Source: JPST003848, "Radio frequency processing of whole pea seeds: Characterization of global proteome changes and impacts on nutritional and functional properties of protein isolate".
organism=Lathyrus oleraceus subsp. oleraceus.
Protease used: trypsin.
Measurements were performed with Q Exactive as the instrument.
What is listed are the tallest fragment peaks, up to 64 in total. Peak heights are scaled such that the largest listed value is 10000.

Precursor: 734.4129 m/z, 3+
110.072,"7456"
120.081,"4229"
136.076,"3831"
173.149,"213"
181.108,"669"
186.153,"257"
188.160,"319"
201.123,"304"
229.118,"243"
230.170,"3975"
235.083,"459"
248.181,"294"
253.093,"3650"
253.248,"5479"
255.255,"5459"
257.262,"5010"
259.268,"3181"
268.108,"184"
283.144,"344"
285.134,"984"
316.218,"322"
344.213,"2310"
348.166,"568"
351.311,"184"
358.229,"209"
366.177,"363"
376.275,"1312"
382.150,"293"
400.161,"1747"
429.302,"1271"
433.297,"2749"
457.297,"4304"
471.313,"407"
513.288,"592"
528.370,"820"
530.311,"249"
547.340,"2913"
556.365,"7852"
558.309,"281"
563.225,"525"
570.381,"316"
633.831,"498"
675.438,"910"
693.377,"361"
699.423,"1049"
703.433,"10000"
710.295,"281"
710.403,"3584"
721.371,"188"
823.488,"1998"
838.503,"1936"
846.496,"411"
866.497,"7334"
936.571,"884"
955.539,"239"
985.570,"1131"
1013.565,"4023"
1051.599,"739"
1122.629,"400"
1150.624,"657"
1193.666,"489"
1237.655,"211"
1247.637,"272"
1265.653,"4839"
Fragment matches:
376.275 → y1 +K(tmt)
433.297 → y2 +G
547.340 → y3 +N
710.403 → y4 +Y
823.488 → y5 +L
936.571 → y6 +I
1051.599 → y7 +D
344.213 → b1 +(tmt)-N
457.297 → b2 +L
556.365 → b3 +V
703.433 → b4 +F
866.497 → b5 +Y
1013.565 → b6 +F
1150.624 → b7 +H
1265.653 → b8 +D
530.311 → y3-NH3
693.377 → y4-NH3
1247.637 → b8-H2O
316.218 → a1
429.302 → a2
528.370 → a3
675.438 → a4
838.503 → a5
985.570 → a6
1122.629 → a7
1237.655 → a8
201.123 → internal DI-CO
229.118 → internal DI
253.093 → internal HD
285.134 → internal FH
366.177 → internal HDI
400.161 → internal FHD
563.225 → internal YFHD
110.072 → Imm-H
120.081 → Imm-F
136.076 → Imm-Y
230.170 → whole tag
Match: (tmt)-NLVFYFHDILYNGK(tmt) (near certain)
Modified residues: a TMT 6/10/11-plex tag on the N-terminus and a TMT 6/10/11-plex tag on K14
Calculated monoisotopic mass: 2200.2087 Da
Precursor error: +3.7 ppm
Backbone bonds with an ion: 13 of 13
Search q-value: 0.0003
Neutral mass: 2200.217 Da
Order not shown by the fragments: none